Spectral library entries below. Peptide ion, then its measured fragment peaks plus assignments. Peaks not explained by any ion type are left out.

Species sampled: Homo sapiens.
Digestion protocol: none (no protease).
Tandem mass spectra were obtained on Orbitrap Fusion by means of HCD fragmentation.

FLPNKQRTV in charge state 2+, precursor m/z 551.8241
84.044[11.3](Imm-Q-NH3)  84.081[23.5](Imm-K-NH3)  86.096[40.1](Imm-L/I)
112.087[4.9](Imm-R-NH3)  120.081[64.5](Imm-F)  184.108[5.8](internal PN-CO)
212.103[10.4](internal PN)  219.134[4.8](y2+)  233.165[48.0](a2+)
261.159[7.0](b2+)  340.198[4.0](internal PNK)  373.219[5.6](y6++)
375.235[4.6](y3+)  413.231[9.8](y7-NH3++)  421.746[100.0](y7++)
468.257[3.4](internal PNKQ)  478.288[9.6](y8++)  503.293[16.8](y4+)
624.355[4.5](internal PNKQR)  631.388[22.3](y5+)  728.402[5.7](b6+)
745.431[28.4](y6+)  825.451[8.8](y7-NH3+)  842.484[99.3](y7+)
Confidence in the match: almost certain

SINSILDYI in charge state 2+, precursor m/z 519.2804
86.096[100.0](Imm-L/I)  87.055[5.8](Imm-N)  132.102[54.1](y1+)
136.076[63.8](Imm-Y)  173.129[41.8](a2+)  174.087[3.4](internal NS-CO)
184.072[4.9](internal NS-H2O)  199.181[3.1](internal IL-CO)  201.124[16.6](b2+)
202.083[7.0](internal NS)  227.176[2.6](internal IL)  229.119[3.9](internal LD)
251.103[13.2](internal DY-CO)  279.098[9.2](internal DY)  295.166[20.3](y2+)
297.156[7.7](b3-H2O+)  315.167[12.5](b3+)  384.188[12.1](b4-H2O+)
392.182[6.0](y3-H2O+)  402.199[7.2](b4+)  410.193[6.9](y3+)
487.289[3.1](a5+)  497.273[17.4](b5-H2O+)  505.267[4.3](y4-H2O+)
515.283[8.6](b5+)  523.277[9.6](y4+)  610.357[4.8](b6-H2O+)
628.367[6.6](b6+)  725.383[3.6](b7-H2O+)  743.394[16.0](b7+)
837.435[4.9](y7+)  888.447[9.8](b8-H2O+)  889.436[7.5](b8-NH3+)
906.457[16.4](b8+)
Confidence in the match: almost certain